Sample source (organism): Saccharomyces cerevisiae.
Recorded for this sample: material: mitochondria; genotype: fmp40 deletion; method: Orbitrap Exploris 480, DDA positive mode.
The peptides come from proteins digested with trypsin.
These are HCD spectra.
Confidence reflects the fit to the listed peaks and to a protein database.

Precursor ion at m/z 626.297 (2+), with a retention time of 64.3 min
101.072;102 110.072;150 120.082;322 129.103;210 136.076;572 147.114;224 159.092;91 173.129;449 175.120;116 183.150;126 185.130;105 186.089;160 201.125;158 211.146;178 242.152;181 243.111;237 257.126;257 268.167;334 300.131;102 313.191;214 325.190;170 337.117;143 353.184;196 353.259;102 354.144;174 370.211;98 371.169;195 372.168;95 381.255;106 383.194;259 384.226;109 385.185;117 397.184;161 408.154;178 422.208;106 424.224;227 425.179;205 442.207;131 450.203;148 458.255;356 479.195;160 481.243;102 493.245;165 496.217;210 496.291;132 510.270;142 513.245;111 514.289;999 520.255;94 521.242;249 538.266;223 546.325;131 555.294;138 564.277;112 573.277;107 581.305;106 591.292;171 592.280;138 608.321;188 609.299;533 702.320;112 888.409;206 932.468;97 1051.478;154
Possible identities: {"SIYWEDPWR": "95%"}
Mods: none
Monoisotopic mass: 1250.5720 Da
Neutral mass: 1250.579 Da
Annotated peaks:
- 136.08: imm(Y)
- 159.09: imm(W)
- 173.13: a2
- 175.12: y1
- 201.13: b2
- 458.26: y3
- 573.28: y4
- 702.32: y5
- 888.41: y6
- 1051.48: y7